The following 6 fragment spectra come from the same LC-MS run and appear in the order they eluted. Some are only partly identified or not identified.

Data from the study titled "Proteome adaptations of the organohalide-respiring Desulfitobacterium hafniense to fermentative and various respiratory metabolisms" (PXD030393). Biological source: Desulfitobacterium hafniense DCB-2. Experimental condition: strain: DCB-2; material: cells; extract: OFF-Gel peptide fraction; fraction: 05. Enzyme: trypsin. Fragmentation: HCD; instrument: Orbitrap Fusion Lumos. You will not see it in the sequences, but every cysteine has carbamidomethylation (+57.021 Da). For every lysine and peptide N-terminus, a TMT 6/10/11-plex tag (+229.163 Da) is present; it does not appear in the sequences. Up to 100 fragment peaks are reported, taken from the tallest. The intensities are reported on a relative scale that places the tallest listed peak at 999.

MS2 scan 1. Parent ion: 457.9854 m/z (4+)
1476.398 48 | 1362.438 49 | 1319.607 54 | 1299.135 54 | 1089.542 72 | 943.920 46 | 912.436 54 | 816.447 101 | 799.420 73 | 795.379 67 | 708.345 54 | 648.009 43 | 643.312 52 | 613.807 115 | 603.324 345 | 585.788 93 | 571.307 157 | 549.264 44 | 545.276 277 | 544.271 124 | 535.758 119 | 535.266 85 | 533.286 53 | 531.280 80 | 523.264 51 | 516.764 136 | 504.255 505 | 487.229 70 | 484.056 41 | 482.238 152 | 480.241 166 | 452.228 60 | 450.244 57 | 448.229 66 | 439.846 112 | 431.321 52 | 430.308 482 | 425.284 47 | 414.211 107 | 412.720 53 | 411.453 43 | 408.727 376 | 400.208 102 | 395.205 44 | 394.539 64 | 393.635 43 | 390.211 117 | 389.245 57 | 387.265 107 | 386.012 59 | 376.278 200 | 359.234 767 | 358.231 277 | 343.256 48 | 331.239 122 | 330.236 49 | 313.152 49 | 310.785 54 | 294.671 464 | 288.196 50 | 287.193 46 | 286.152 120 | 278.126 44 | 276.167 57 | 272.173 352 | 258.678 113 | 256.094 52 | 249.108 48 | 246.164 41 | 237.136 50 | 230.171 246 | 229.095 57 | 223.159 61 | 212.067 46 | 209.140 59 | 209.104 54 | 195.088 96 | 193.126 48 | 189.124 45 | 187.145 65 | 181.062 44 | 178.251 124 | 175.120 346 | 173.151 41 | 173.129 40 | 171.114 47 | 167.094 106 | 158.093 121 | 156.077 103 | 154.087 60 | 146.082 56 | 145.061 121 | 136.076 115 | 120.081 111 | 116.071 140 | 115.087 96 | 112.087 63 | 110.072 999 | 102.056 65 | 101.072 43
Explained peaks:
y1 +R: 175.120
y2 +T: 276.167
y3 +N: 390.211
y4 +N: 504.255
y5 +V: 603.324
y8 +N(+0.98)GH: 912.436
b3(2+) +RSD: 294.671
b5 +ID: 816.447
b5(2+): 408.727
b7(2+) +TN(+0.98): 516.764
b8 +G: 1089.542
b8(2+): 545.276
b9(2+) +H: 613.807
y1-NH3: 158.093
y4-NH3: 487.229
b3-NH3: 571.307
b5-NH3: 799.420
b6-H2O(2+): 450.244
H immonium: 110.072
R-NH3 immonium: 112.087
tag ion: 230.171
Interpretation: RSDIDTN(+0.98)GHVNNTR
ID confidence: 99%
Also possible: -
Modifications: deamidation on N7; Matched intensity: 39%

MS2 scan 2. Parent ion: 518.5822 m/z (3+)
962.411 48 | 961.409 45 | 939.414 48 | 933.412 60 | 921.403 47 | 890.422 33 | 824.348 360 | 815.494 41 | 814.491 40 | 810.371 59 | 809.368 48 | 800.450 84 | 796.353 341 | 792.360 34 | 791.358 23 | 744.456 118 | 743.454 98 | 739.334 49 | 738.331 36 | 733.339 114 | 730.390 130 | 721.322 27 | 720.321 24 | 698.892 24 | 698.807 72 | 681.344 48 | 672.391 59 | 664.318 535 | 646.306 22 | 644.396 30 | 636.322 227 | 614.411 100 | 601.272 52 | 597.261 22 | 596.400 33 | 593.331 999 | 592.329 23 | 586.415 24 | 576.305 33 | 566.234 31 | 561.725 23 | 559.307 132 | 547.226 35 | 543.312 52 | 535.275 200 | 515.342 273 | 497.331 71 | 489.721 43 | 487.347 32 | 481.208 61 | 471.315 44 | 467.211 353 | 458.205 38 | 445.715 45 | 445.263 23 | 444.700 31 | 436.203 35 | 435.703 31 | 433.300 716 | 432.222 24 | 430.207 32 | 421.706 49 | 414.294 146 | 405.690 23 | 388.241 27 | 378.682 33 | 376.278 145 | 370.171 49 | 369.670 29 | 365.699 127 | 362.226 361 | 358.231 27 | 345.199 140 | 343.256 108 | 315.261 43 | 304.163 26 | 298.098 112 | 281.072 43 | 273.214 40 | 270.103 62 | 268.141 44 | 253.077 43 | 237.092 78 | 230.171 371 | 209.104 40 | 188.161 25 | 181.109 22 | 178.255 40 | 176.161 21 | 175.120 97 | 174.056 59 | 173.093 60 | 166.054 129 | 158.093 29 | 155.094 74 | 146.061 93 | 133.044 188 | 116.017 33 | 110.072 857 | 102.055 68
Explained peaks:
y1 +K: 376.278
y2 +G: 433.300
y3 +C: 593.331
y4 +H: 730.390
y4(2+): 365.699
y5 +C: 890.422
y5(2+): 445.715
b1 +D: 345.199
b2 +W(+3.99): 535.275
b3 +E: 664.318
b4 +C: 824.348
b5 +H: 961.409
b5(2+): 481.208
y3-NH3: 576.305
b3-H2O: 646.306
a3: 636.322
a4: 796.353
a5: 933.412
internal-CH-CO: 270.103
internal-CH: 298.098
E immonium: 102.055
H immonium: 110.072
C(cam) immonium: 133.044
tag ion: 230.171
b5 13C: 962.411
Interpretation: DW(+3.99)ECHCGK
ID confidence: 90%
Also possible: -
Modifications: oxidation to kynurenine on W2; Matched intensity: 56%

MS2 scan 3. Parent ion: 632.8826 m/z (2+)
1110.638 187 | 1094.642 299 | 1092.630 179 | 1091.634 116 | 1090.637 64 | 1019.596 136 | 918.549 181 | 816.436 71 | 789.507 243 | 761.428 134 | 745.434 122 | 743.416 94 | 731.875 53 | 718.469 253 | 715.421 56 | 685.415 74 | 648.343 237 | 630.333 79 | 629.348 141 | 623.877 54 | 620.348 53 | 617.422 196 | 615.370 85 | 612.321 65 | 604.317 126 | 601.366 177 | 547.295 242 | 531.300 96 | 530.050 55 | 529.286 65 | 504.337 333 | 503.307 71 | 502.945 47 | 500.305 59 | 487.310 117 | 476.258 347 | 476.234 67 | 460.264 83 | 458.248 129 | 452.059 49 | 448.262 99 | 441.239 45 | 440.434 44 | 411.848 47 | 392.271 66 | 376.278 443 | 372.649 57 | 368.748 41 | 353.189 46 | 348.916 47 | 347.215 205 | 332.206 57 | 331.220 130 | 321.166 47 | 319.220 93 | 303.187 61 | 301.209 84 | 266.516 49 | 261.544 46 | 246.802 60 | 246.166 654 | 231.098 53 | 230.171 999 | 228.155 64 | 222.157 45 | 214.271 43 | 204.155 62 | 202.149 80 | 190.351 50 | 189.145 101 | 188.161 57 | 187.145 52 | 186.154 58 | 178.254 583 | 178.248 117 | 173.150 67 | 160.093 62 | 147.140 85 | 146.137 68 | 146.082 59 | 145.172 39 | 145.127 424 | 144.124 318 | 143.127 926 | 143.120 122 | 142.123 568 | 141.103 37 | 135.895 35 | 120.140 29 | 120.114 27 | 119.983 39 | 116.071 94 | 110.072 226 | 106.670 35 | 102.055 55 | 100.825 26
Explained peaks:
y1 +K: 376.278
y2 +Q: 504.337
y3 +L: 617.422
y4 +T: 718.469
b1 +T: 331.220
b3 +SE: 547.295
b4 +T: 648.343
b5 +L: 761.428
y2-NH3: 487.310
b3-H2O: 529.286
b4-H2O: 630.333
b5-H2O: 743.416
a4: 620.348
prec-H2O(2+): 623.877
E immonium: 102.055
tag ion: 230.171
Interpretation: TSETLQK
ID confidence: 98%
Also possible: -
Modifications: only the fixed ones; Matched intensity: 26%

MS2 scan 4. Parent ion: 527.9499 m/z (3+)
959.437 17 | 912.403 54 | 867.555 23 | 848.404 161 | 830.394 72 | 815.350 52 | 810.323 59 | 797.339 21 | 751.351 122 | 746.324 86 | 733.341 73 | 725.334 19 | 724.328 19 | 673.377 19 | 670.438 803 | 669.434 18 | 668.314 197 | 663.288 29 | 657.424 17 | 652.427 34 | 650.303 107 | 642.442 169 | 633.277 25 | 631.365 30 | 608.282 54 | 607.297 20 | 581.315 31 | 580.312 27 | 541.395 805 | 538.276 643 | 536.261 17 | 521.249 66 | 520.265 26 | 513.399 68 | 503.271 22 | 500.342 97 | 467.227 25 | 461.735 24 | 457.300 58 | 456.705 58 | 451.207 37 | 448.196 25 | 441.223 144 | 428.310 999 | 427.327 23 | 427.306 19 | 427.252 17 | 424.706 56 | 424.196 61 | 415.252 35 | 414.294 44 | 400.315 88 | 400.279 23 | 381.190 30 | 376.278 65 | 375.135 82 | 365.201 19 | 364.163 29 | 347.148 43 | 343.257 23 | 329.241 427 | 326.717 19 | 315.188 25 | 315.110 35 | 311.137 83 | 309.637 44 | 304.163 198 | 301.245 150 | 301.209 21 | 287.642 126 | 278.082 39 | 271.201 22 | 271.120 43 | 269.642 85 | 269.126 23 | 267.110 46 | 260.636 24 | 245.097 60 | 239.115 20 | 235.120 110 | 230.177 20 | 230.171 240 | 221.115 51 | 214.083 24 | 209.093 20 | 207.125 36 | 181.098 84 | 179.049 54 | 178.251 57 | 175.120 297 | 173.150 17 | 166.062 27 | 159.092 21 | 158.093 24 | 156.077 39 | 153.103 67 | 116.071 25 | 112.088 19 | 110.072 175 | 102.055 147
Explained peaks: -
Interpretation: none found

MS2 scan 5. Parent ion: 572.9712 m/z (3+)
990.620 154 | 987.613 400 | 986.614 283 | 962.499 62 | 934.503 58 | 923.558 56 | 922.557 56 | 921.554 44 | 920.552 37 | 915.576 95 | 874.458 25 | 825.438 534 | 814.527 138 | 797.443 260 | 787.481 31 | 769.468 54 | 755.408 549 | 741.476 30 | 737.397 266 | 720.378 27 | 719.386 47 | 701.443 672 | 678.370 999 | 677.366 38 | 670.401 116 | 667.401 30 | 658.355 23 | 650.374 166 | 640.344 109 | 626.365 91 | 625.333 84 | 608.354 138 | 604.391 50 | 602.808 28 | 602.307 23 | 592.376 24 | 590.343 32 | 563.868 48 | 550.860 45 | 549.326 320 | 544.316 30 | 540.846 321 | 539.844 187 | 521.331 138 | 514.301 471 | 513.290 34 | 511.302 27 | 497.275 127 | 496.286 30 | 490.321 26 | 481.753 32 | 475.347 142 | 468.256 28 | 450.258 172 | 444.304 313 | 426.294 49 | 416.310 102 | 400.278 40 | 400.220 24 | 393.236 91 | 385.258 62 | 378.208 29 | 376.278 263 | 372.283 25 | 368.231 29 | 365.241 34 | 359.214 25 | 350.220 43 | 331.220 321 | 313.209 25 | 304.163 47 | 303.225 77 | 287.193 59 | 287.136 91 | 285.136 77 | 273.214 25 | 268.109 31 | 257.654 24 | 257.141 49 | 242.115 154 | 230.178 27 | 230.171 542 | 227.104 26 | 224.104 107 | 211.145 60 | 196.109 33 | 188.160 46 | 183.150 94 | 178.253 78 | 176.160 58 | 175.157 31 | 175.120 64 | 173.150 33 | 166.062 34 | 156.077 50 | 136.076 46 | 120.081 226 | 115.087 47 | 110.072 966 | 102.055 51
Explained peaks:
y2 +RE: 304.163
y4 +PI: 514.301
y4(2+): 257.654
y6 +P(+15.99)Q: 755.408
y6(2+): 378.208
b1 +Y: 393.236
b2 +G: 450.258
b3 +V: 549.326
b4 +E: 678.370
b5 +F: 825.438
b6 +H: 962.499
b6(2+): 481.753
b8(2+) +P(+15.99)Q: 602.307
y2-NH3: 287.136
y3-NH3: 400.220
y4-H2O: 496.286
y4-NH3: 497.275
y5-NH3: 625.333
y6-H2O: 737.397
y7-H2O: 874.458
a1: 365.241
a3: 521.331
a4: 650.374
a5: 797.443
a6: 934.503
internal-PI-CO: 183.150
internal-PI: 211.145
internal-P(+15.99)Q: 242.115
internal-FH-CO: 257.141
internal-FH: 285.136
internal-P(+15.99)QPIR: 608.354
E immonium: 102.055
H immonium: 110.072
F immonium: 120.081
Y immonium: 136.076
tag ion: 230.171
b8(2+) 13C: 602.808
Interpretation: YGVEFHP(+15.99)QPIRE
ID confidence: 65%
Also possible: -

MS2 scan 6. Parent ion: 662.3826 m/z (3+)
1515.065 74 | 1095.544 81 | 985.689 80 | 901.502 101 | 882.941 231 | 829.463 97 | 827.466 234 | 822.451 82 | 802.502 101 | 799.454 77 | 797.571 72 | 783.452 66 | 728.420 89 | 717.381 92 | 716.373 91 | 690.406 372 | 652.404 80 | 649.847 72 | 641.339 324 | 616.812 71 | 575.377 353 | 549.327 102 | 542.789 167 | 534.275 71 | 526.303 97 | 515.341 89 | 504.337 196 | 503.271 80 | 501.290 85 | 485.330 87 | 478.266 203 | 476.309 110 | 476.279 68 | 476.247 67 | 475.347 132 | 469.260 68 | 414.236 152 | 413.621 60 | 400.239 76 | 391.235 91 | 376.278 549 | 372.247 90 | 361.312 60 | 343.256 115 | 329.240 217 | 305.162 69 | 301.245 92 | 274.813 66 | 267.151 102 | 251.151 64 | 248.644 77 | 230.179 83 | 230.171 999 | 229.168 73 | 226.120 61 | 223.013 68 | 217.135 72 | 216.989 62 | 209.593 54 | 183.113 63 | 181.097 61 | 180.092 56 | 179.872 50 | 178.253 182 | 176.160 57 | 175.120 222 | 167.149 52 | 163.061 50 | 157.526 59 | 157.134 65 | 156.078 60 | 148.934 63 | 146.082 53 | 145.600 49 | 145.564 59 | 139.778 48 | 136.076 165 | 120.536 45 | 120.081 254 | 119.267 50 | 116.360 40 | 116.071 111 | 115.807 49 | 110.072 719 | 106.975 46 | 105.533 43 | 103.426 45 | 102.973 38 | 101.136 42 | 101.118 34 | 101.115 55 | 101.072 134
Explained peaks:
y1 +K: 376.278
y2 +Q: 504.337
y5 +NLA: 802.502
b1 +V: 329.240
b2 +F: 476.309
b3 +V: 575.377
b4 +N(+0.98): 690.406
b5 +H: 827.466
b5(2+): 414.236
b6(2+) +Q: 478.266
b7(2+) +E: 542.789
b6-H2O(2+): 469.260
b7-NH3(2+): 534.275
a1: 301.245
Q immonium: 101.072
H immonium: 110.072
F immonium: 120.081
tag ion: 230.171
Interpretation: VFVN(+0.98)HQEVNLAQK
ID confidence: 98%
Also possible: -
Modifications: deamidation on N4; Matched intensity: 46%